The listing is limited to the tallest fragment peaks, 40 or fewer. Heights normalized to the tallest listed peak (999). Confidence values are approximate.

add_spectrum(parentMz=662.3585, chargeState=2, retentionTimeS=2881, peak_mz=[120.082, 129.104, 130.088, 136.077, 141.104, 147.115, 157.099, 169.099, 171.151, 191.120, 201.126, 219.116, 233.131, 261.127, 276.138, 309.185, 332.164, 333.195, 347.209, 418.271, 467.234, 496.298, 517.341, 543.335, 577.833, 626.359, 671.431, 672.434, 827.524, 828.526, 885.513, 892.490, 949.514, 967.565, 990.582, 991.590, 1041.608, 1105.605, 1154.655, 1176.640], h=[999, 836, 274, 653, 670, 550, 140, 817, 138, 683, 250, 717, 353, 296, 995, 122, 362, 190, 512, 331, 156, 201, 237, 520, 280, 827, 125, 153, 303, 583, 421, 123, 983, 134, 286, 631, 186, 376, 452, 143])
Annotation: 147.115 y1 +K, 418.271 y4 +ATV, 517.341 y5 +V, 892.490 y8 +DM(ox)I, 949.514 y9 +G, 1105.605 y11 +GV, 1176.640 y12 +A, 219.116 b2 +FA, 276.138 b3 +G, 129.104 y1-H2O, 130.088 y1-NH3, 885.513 y9-CH4SO, 1041.608 y11-CH4SO, 191.120 a2, 120.082 imm. F
Leading candidate: FAGVGDM(ox)IVATVK
Estimated confidence: 99%
Molecular formula: C59H98N14O18S | Share of listed intensity explained: 46% | Protein's organism: Leuconostoc gelidum | Neutral mass: 1322.702 Da | Order taken from the database: D6-I8, A10-V12

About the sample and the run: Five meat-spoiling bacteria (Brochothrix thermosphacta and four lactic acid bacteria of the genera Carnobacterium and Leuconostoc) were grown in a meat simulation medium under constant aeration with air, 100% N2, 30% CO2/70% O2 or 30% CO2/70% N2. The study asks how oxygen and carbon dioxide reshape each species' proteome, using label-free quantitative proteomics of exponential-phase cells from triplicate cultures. Sample conditions: material: bacterial cells; medium: meat simulation medium; time: exponential growth phase. Proteolytic enzyme: trypsin. Measured on Q Exactive HF-X (HCD).